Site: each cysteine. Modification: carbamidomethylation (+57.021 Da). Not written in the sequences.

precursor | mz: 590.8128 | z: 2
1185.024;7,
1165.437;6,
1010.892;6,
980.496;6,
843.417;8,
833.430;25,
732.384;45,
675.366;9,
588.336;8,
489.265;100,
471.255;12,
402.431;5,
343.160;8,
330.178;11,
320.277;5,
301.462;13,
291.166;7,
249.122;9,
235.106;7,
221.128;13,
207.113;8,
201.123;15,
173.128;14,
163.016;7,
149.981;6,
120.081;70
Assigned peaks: 291.166: y_3; 489.265: y_5; 588.336: y_6; 675.366: y_7; 732.384: y_8; 833.430: y_9; 980.496: y_10; 201.123: b_2; 471.255: y_5-H2O; 330.178: b_3-H2O; 173.128: a_2; 207.113: int SF-CO; 221.128: int FT-CO; 235.106: int SF; 249.122: int FT; 343.160: int PTGS; 120.081: immonium F
What it could be: {"ISFTGSVPTGSK": 0.99}
Elemental formula: C52H85N13O18; Monoisotopic mass: 1179.6136 Da; Cleavages seen: 7 of 11; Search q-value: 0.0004; Measured neutral mass: 1179.611 Da; Order not fixed by the main ion series: I1-S2, P8-T9, G10-K12

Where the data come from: Sample from Sus scrofa domesticus. Peptides were generated by digestion with trypsin. MS2 spectra: HCD, acquired on Q Exactive HF.